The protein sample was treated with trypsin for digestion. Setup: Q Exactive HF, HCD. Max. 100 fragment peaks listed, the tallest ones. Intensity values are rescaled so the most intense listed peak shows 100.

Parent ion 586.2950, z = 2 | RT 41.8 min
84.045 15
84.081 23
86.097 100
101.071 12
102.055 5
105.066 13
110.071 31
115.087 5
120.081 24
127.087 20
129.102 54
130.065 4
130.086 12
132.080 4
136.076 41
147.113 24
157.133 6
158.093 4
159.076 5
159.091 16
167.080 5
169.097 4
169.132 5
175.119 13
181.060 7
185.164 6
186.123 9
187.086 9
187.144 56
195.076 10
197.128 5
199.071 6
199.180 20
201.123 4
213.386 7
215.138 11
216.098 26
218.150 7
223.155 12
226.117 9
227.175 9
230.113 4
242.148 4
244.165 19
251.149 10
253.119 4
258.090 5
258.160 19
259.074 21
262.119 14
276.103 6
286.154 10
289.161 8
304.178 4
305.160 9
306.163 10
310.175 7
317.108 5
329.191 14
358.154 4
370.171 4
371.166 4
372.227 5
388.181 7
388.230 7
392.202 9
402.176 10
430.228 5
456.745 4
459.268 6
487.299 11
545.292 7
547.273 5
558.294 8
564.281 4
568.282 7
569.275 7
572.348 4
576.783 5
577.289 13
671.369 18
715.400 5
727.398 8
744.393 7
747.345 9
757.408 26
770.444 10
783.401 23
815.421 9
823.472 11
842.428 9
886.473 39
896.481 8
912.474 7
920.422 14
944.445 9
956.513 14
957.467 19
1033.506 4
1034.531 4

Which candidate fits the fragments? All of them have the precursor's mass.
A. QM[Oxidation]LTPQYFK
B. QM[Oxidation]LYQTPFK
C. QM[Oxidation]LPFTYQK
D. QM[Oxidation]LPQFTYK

Answer: D (QM[Oxidation]LPQFTYK). Number of matched b and y ions: 5 for A, 5 for B, 5 for C and 7 for D.

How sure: high, 98%
Peak labels:
- Imm-Q-NH3, 84.045
- Imm-K-NH3, 84.081
- Imm-L/I, 86.097
- a1, 101.071
- Imm-F, 120.081
- y1-H2O, 129.102
- y1-NH3, 130.086
- Imm-Y, 136.076
- y1, 147.113
- b2-H2O, 258.090
- b2-NH3, 259.074
- b2, 276.103
- y2, 310.175
- y6²⁺, 392.202
- y4, 558.294
- precursor-H2O²⁺, 577.289
- y6, 783.401
- y7, 896.481